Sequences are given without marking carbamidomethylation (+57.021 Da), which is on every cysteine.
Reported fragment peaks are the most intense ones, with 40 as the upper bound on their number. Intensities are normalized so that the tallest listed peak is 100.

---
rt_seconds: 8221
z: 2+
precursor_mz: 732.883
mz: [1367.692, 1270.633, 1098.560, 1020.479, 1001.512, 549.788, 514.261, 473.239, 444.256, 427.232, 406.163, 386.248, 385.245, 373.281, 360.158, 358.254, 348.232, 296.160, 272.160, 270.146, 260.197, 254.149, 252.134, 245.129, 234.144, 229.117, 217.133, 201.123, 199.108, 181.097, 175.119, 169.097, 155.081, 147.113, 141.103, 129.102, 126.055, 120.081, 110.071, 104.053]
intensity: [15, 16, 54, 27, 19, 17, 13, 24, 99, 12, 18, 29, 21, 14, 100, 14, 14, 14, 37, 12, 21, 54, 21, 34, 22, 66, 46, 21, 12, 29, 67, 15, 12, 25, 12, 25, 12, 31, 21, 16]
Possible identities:
- PPTAPGSQNVGNAVR (confidence 0.90)
PTMs: none; Bonds covered: 6 of 14; Observed mass: 1463.751 Da; Residues whose order the peaks leave open: G6-V14
Peak identities: y1 = 175.119, b3 = 296.160, y11++ = 549.788, y10 = 1001.512, y11 = 1098.560, y13 = 1270.633, y14 = 1367.692

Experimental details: The analysed material came from Chlamydomonas reinhardtii. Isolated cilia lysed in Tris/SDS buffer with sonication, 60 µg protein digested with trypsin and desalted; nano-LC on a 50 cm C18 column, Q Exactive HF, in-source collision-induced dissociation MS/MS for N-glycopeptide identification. Recorded for this sample: strain: M32; genotype: wild type; material: isolated cilia. Protein cleavage by trypsin. Spectra were acquired by HCD fragmentation; the instrument was Q Exactive HF.